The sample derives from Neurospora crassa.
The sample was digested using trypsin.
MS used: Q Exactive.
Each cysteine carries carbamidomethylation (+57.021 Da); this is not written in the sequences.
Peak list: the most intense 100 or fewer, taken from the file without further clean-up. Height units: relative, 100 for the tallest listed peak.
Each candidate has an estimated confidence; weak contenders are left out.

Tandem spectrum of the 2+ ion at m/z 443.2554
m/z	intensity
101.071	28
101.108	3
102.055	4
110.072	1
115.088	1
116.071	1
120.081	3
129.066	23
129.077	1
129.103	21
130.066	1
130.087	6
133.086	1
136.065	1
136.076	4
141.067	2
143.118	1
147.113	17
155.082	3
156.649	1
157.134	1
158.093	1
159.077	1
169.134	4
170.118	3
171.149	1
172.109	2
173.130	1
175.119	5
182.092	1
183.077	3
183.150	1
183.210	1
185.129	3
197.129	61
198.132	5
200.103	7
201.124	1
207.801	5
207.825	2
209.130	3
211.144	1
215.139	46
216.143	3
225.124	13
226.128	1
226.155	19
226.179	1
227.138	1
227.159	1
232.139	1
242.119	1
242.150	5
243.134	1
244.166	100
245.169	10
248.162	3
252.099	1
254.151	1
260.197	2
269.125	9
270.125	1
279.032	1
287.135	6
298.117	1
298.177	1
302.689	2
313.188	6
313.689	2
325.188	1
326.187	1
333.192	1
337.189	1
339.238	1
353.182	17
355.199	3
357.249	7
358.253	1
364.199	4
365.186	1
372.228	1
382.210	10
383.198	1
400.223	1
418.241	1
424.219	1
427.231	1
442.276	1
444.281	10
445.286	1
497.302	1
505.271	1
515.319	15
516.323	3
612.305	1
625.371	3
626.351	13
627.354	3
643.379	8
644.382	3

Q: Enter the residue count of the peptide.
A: The peptide has 8 residues.

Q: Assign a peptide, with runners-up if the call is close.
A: EIQASLPK (confidence 98%)

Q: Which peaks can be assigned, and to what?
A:
147.113 y1
244.166 y2
357.249 y3
515.319 y5
643.379 y6
243.134 b2
129.103 y1-H2O
130.087 y1-NH3
226.155 y2-H2O
227.138 y2-NH3
339.238 y3-H2O
625.371 y6-H2O
626.351 y6-NH3
313.188 y6-H2O++
225.124 b2-H2O
353.182 b3-H2O
424.219 b4-H2O
102.055 a1
215.139 a2
141.067 internal AS-H2O
159.077 internal AS
172.109 internal QA-CO
173.130 internal SL-CO
183.150 internal LP-CO
200.103 internal QA
201.124 internal SL
211.144 internal LP
242.150 internal IQ
269.125 internal QAS-H2O
287.135 internal QAS
298.177 internal SLP
400.223 internal IQAS
101.071 Q immonium
101.108 K immonium
216.143 a2 iso1
226.128 b2-H2O iso1
227.159 y2-H2O iso1
245.169 y2 iso1
313.689 y6-H2O++ iso1
358.253 y3 iso1
516.323 y5 iso1
627.354 y6-NH3 iso1
644.382 y6 iso1

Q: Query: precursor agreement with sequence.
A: -0.5 ppm, based on a calculated m/z of 443.2556.

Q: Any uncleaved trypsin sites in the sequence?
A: No, none.

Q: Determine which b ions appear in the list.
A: b2.

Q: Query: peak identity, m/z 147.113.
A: The signal at m/z 147.113 corresponds to y1, namely the last residue (K), charge 1+.